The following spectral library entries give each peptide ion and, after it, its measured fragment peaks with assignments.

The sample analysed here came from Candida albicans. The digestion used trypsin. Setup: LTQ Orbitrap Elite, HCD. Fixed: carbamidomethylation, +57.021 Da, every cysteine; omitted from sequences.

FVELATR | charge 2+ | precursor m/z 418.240
{102.056, 3} imm E;{103.055, 3};{110.072, 7};{112.088, 2} imm R-NH3;{113.072, 1};{115.088, 1};{120.082, 100} imm F;{129.067, 1};{129.103, 8};{130.087, 4};
{133.044, 1};{136.076, 12};{141.103, 1};{147.114, 7};{156.103, 1};{158.093, 4} y1-NH3;{173.094, 2} int. AT;{173.129, 5};{175.120, 13} y1;{183.114, 1};
{185.166, 4};{187.055, 1};{197.130, 5};{201.124, 16} int. VE-CO;{209.105, 2};{212.104, 2};{215.140, 6} int. EL-CO;{219.150, 49} a2;{225.125, 1} int. EL-H2O;{229.119, 4} int. VE;
{240.136, 3};{243.136, 2} int. EL;{246.183, 1};{247.146, 10} b2;{250.121, 1};{258.146, 1};{259.142, 6} y2-NH3;{261.091, 1};{276.168, 3} y2;{280.143, 1};
{296.660, 1};{310.176, 2};{312.162, 1};{330.179, 4} y3-NH3;{347.204, 7} y3;{362.140, 2};{376.189, 1} b3;{413.229, 1};{423.145, 2};{440.175, 1};
{460.290, 17} y4;{476.273, 1};{542.268, 2};{551.358, 1};{571.324, 8} y5-H2O;{572.320, 4};{589.334, 54} y5;{592.313, 2};{607.316, 4};{632.383, 2};
{670.327, 3};{686.371, 1};{688.402, 11} y6;{783.412, 2}
Confidence: 99%